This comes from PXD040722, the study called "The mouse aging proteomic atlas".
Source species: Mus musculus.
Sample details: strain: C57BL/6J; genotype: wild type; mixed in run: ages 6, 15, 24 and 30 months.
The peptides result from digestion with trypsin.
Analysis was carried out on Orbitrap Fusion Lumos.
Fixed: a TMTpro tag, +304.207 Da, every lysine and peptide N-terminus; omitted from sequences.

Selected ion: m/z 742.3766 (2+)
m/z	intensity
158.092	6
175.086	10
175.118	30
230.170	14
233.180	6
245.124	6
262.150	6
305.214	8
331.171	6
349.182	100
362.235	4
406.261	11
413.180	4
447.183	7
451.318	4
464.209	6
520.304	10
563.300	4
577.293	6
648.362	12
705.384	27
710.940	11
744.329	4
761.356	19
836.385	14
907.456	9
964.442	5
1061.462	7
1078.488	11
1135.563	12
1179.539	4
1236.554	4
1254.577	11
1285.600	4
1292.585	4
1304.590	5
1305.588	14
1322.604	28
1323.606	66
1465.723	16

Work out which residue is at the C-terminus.
R, arginine.

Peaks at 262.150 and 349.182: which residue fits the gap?
Gap: 87.032 | Match: serine (S) | Residue mass: 87.032

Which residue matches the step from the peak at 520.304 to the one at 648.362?
The spacing comes out at 128.058. That corresponds to glutamine (Q), residue mass 128.059.

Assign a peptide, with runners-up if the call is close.
TNQGW[Oxidation]LDSSR
Certainty: fairly confident, 90%

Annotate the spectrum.
| m/z | ion |
|---|---|
| 349.18 | y(3) |
| 175.12 | y(1) |
| 705.38 | b(4) |
| 761.36 | y(6)-H2O |
| 836.39 | y(7) |
| 648.36 | b(3) |
| 1135.56 | b(7) |
| 1078.49 | y(9) |
| 406.26 | b(1) |
| 520.30 | b(2) |
| 907.46 | b(5) |
| 305.21 | cleaved tag |
| 1061.46 | y(9)-NH3 |
| 447.18 | y(4)-NH3 |
| 158.09 | y(1)-NH3 |
| 262.15 | y(2) |
| 464.21 | y(4) |
| 331.17 | y(3)-H2O |
| 245.12 | y(2)-NH3 |
| 577.29 | y(5) |
| 964.44 | y(8) |

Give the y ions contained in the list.
y1, y2, y3, y4, y5, y7, y8 and y9.